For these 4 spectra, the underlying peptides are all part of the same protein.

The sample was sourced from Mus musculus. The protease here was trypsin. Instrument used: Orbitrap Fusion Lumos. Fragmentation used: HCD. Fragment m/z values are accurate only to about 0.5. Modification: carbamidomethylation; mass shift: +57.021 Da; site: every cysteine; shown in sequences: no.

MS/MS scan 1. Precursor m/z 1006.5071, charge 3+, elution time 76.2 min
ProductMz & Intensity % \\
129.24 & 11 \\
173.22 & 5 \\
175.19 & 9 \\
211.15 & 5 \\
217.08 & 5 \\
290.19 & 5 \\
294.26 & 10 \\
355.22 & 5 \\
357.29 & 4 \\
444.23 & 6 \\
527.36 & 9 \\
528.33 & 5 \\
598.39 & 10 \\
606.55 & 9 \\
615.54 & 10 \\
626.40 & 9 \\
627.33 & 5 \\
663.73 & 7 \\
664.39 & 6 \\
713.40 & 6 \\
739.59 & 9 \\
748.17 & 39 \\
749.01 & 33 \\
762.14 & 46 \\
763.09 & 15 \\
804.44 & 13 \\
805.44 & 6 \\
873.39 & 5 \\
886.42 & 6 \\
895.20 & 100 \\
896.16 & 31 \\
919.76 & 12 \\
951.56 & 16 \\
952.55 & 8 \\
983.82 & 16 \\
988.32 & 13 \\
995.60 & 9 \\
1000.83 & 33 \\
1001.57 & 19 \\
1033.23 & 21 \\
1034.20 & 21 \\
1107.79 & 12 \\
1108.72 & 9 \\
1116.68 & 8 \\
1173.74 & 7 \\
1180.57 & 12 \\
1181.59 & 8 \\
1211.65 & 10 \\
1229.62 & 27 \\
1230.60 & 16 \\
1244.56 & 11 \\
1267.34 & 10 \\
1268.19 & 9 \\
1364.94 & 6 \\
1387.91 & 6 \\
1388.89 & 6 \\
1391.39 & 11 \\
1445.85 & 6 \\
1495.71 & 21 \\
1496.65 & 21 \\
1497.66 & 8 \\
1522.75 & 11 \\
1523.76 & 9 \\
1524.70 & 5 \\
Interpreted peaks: 175.19 is y1, 290.19 is y2, 804.44 is y7, 1180.57 is y10, 626.40 is y11++, 1495.71 is y13, 748.17 is y13++, 895.20 is y16++, 1267.34 is y23++, 1387.91 is y25++, 357.29 is b3, 988.32 is b9, 1116.68 is b10, 1229.62 is b11, 615.54 is b11++, 663.73 is b12++, 1522.75 is b14, 762.14 is b14++, 983.82 is b18++, 1107.79 is b20++, 1364.94 is b25++, 1211.65 is b11-H2O, 739.59 is y20+++ or y13-H2O++, 951.56 is y17++ or y8, 1000.83 is prec-H2O+++, 805.44 is y7 M+1, 1181.59 is y10 M+1, 1230.60 is b11 M+1, 1496.65 is y13 M+1, 1523.76 is b14 M+1
Candidate sequences:
  KDLQGMEGEKLPPVPFAQTFGTNLEDR 99%

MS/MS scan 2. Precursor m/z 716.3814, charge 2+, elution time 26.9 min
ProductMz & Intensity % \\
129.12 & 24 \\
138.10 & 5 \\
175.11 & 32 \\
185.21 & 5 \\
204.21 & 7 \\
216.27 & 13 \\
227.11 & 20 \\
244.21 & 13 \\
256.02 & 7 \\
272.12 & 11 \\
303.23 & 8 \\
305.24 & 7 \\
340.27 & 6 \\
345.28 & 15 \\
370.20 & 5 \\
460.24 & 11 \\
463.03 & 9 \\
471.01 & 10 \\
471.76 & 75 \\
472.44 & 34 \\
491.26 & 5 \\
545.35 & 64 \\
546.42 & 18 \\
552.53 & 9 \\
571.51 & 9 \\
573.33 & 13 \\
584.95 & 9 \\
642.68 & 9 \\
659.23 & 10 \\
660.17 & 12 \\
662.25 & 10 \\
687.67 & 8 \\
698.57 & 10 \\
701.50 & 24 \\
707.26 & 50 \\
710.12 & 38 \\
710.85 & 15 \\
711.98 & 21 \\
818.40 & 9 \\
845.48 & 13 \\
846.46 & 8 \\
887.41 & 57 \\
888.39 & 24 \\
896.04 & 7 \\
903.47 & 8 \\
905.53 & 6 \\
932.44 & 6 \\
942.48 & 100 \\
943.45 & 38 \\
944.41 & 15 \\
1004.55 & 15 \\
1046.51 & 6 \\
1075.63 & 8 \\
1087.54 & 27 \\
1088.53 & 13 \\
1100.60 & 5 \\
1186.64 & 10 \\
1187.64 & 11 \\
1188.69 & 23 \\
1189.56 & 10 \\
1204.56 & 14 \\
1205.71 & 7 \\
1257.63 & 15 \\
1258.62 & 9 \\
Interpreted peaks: 175.11 is y1, 345.28 is y3, 545.35 is y5, 818.40 is y8, 1004.55 is y10, 1075.63 is y11, 1188.69 is y12, 244.21 is b2, 701.50 is b7, 887.41 is b9, 1087.54 is b11, 1186.64 is b12, 1257.63 is b13, 227.11 is b2-NH3, 340.27 is b3-NH3, 216.27 is a2, 707.26 is prec-H2O++, 546.42 is y5 M+1, 888.39 is b9 M+1, 1088.53 is b11 M+1, 1189.56 is y12 M+1, 1258.62 is b13 M+1
Candidate sequences:
  SRLASVSADAEVAR 99%

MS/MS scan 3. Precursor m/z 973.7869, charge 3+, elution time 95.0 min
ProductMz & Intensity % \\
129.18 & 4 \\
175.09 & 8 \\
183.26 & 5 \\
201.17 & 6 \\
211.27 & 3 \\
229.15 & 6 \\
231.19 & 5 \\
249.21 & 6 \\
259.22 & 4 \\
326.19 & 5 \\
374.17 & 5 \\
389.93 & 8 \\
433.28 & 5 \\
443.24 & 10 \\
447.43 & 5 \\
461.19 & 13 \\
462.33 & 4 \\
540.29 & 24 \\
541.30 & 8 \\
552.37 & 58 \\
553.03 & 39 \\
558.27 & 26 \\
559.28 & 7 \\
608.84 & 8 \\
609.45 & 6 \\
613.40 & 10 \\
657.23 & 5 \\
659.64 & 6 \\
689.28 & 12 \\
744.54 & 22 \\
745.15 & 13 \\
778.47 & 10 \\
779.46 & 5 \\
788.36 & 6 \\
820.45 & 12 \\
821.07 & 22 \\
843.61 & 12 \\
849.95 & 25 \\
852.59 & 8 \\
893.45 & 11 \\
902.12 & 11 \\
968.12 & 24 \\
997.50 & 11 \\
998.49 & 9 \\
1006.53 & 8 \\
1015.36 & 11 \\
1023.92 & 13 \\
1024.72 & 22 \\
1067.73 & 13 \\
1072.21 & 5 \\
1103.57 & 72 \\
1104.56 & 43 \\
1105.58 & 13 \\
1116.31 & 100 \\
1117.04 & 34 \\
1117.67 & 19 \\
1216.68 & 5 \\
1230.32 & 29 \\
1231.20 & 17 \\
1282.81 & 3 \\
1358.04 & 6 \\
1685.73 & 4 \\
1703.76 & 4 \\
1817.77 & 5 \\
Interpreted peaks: 175.09 is y1, 778.47 is y6, 389.93 is y6++, 893.45 is y7, 447.43 is y7++, 1006.53 is y8, 1103.57 is y9, 552.37 is y9++, 1216.68 is y10, 608.84 is y10++, 659.64 is y11++, 902.12 is y16++, 1023.92 is y18++, 1067.73 is y19++, 1116.31 is y20++, 744.54 is y20+++, 788.36 is y21+++, 1230.32 is y22++, 820.45 is y22+++, 259.22 is b2, 374.17 is b3, 461.19 is b4, 558.27 is b5, 689.28 is b6, 1117.67 is b10, 1703.76 is b16, 852.59 is b16++, 443.24 is b4-H2O, 540.29 is b5-H2O, 1685.73 is b16-H2O, 231.19 is a2, 433.28 is a4, 843.61 is b16-H2O++ or y23-H2O+++, 968.12 is prec-H2O+++, 462.33 is b4 M+1, 559.28 is b5 M+1, 779.46 is y6 M+1, 1104.56 is y9 M+1
Candidate sequences:
  (pyro)-QFDSPMPSPFHGGSFTLPLDTMKNER 99%

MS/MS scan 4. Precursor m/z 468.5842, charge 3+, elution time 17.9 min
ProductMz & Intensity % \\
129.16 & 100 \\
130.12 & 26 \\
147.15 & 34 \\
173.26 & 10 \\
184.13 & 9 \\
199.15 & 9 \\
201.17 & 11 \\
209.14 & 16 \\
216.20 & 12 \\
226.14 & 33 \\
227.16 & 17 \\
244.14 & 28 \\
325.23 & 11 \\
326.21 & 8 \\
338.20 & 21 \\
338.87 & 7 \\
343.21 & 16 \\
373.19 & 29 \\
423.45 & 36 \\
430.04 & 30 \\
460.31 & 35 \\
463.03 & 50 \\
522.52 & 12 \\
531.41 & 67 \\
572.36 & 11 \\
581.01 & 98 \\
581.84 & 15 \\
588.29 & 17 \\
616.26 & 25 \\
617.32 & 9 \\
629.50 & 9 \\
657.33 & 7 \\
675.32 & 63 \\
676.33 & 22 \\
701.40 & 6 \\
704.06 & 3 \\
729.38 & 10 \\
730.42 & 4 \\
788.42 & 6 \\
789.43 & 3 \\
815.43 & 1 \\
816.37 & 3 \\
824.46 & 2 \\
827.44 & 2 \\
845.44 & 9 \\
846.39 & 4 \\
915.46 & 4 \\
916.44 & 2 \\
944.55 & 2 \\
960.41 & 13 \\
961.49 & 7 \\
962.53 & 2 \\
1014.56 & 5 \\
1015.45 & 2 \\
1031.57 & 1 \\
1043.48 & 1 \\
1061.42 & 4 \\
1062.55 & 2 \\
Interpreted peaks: 147.15 is y1, 373.19 is y3, 460.31 is y4, 588.29 is y5, 675.32 is y6, 338.20 is y6++, 788.42 is y7, 845.44 is y8, 423.45 is y8++, 960.41 is y9, 1061.42 is y10, 531.41 is y10++, 581.01 is y11++, 244.14 is b2, 343.21 is b3, 616.26 is b6, 729.38 is b7, 816.37 is b8, 944.55 is b9, 1031.57 is b10, 629.50 is b12++, 129.16 is y1-H2O, 657.33 is y6-H2O, 325.23 is b3-H2O, 1014.56 is b10-NH3, 216.20 is a2, 226.14 is b2-H2O or y6+++, 617.32 is b6 M+1, 676.33 is y6 M+1, 730.42 is b7 M+1, 789.43 is y7 M+1, 846.39 is y8 M+1, 961.49 is y9 M+1, 1015.45 is b10-NH3 M+1, 1062.55 is y10 M+1
Candidate sequences:
  DKVTDGISKSPEK 99%

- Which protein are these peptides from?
  Microtubule-associated protein 2 (Map2, P20357).